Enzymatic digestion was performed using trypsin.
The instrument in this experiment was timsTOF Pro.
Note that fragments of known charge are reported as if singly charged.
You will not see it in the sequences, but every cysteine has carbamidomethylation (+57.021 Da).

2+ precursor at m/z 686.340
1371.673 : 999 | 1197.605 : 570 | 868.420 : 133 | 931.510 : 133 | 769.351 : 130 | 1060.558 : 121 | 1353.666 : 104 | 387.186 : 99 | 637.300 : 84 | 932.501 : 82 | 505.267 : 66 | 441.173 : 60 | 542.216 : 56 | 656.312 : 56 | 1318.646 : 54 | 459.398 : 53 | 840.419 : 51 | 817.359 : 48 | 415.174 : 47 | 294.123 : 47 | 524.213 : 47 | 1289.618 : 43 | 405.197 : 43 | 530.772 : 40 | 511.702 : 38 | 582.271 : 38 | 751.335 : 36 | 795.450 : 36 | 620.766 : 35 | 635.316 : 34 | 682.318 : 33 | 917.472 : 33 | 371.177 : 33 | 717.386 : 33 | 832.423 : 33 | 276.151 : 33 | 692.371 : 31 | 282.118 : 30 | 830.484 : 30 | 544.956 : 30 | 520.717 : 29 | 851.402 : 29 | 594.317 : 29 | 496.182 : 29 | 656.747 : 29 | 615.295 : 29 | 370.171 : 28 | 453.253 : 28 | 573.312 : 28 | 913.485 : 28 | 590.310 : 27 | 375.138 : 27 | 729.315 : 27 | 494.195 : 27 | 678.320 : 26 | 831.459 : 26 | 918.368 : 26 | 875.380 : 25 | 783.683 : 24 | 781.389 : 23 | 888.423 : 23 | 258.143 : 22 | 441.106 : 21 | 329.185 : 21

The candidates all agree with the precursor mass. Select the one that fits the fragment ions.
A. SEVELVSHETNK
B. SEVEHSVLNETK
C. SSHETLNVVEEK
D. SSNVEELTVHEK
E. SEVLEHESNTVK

C; SSHETLNVVEEK.

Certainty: 99%
Ions assigned: 276.151 -> y(2), 405.197 -> y(3), 717.386 -> y(6), 931.510 -> y(8), 1060.558 -> y(9), 530.772 -> y(9) 2+, 1197.605 -> y(10), 441.173 -> b(4), 542.216 -> b(5), 769.351 -> b(7), 868.420 -> b(8), 258.143 -> y(2)-H2O, 387.186 -> y(3)-H2O, 913.485 -> y(8)-H2O, 590.310 -> y(10)-H2O 2+, 294.123 -> b(3)-H2O, 524.213 -> b(5)-H2O, 637.300 -> b(6)-H2O, 751.335 -> b(7)-H2O, 851.402 -> b(8)-NH3, 840.419 -> a(8), 1371.673 -> precursor